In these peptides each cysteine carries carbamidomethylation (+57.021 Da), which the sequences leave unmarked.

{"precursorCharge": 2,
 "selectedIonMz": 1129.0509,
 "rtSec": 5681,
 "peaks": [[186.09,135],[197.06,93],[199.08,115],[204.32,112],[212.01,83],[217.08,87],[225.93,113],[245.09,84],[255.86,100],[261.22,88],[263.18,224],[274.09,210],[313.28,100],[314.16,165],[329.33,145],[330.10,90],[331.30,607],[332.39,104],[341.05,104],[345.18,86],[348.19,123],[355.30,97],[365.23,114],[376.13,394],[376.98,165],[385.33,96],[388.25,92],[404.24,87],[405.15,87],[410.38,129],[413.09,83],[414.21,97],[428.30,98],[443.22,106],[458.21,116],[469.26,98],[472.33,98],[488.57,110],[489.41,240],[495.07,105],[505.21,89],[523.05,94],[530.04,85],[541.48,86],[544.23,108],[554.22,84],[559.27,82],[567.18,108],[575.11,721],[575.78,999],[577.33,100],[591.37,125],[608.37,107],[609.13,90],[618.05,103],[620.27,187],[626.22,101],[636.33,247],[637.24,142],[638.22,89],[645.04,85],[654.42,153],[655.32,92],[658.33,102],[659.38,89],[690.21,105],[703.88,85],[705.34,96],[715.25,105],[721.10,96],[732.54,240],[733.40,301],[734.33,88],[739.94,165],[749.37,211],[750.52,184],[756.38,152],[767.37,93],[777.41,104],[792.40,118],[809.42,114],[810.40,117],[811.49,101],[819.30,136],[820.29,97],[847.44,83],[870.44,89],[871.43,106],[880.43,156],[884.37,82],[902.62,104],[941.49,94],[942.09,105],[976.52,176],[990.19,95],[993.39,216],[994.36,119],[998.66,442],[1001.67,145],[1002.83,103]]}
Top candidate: FDLIFLMLDPQDEAYDRR 99%
Mods: none | Calculated mass: 2256.0885 Da | Matched intensity: 25% | Source protein: DNA replication licensing factor MCM4 (Mcm4, P49717) | Organism: Mus musculus
Fragment assignments:
245.09  b(2)-H2O
263.18  b(2)
331.30  y(2)
348.19  a(3)
376.13  b(3)
489.41  b(4)
575.11  y(9) 2+
608.37  a(5)
636.33  b(5)
749.37  b(6)
809.42  y(6)
880.43  b(7)
993.39  b(8)
994.36  b(8) M+1

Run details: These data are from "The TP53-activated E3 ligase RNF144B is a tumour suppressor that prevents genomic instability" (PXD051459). Organism: Mus musculus. Conditions of this sample: material: oncogene-expressing (E1A, HRas G12V) mouse embryonic fibroblasts; genotype: Rnf144b knockdown (shRNA); medium: DMEM with 10% FBS. The proteins had been digested by trypsin. Note that the data were acquired on Orbitrap Eclipse with HCD fragmentation. MS2 resolution: low (0.5 m/z tolerance).